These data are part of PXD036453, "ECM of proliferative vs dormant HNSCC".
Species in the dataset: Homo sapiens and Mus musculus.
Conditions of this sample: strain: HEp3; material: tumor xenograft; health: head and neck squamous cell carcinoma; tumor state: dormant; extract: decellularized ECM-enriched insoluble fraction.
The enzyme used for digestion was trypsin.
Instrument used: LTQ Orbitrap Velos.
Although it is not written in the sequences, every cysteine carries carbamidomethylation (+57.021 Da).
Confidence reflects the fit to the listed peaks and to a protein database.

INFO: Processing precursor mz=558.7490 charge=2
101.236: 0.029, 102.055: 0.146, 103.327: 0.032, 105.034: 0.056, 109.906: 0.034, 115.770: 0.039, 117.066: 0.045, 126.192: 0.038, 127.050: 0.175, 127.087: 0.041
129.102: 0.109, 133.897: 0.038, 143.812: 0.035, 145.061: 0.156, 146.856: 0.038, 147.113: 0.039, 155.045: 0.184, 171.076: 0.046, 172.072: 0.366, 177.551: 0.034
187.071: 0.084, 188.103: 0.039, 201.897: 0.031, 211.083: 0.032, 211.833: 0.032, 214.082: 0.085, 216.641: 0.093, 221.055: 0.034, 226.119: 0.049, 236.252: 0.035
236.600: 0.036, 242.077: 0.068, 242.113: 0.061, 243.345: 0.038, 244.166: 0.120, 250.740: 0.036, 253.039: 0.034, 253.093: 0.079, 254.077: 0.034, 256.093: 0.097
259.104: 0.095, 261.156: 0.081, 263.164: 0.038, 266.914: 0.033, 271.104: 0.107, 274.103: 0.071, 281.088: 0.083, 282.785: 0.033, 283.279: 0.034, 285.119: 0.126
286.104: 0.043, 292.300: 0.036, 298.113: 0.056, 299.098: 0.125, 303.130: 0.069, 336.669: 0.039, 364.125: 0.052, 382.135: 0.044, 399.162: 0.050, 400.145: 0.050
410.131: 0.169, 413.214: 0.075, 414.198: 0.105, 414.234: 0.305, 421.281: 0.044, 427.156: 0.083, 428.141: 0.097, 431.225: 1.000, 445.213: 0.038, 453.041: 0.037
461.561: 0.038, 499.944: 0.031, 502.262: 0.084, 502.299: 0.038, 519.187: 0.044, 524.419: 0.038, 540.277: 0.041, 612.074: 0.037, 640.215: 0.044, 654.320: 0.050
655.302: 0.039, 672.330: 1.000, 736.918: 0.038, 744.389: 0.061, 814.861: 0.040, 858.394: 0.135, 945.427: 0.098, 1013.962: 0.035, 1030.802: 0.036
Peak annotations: y_1 +K = 147.113 | y_2 +N = 261.156 | y_4 +P[Oxidation]G = 431.225 | y_5 +A = 502.262 | y_7 +P[Oxidation]G = 672.330 | y_7(2+) = 336.669 | y_9 +GE = 858.394 | y_10 +S = 945.427 | b_2 +GN = 172.072 | b_3 +S = 259.104 | y_1-H2O = 129.102 | y_4-H2O = 413.214 | y_4-NH3 = 414.198 | y_7-NH3 = 655.302 | b_2-NH3 = 155.045 | b_3-NH3 = 242.077 | b_4-H2O = 298.113 | b_4-NH3 = 299.098 | b_5-H2O = 427.156 | b_5-NH3 = 428.141 | internal-SG-CO = 117.066 | internal-SG-H2O = 127.050 | internal-SG = 145.061 | internal-P[Oxidation]G = 171.076 | internal-GE = 187.071 | internal-P[Oxidation]GA = 242.113 | internal-SGE-H2O = 256.093 | internal-SGE = 274.103 | internal-P[Oxidation]GN = 285.119 | immonium E = 102.055
Sequences that fit:
1. GNSGEP[Oxidation]GAP[Oxidation]GNK - 75%
Measured neutral mass: 1115.483 Da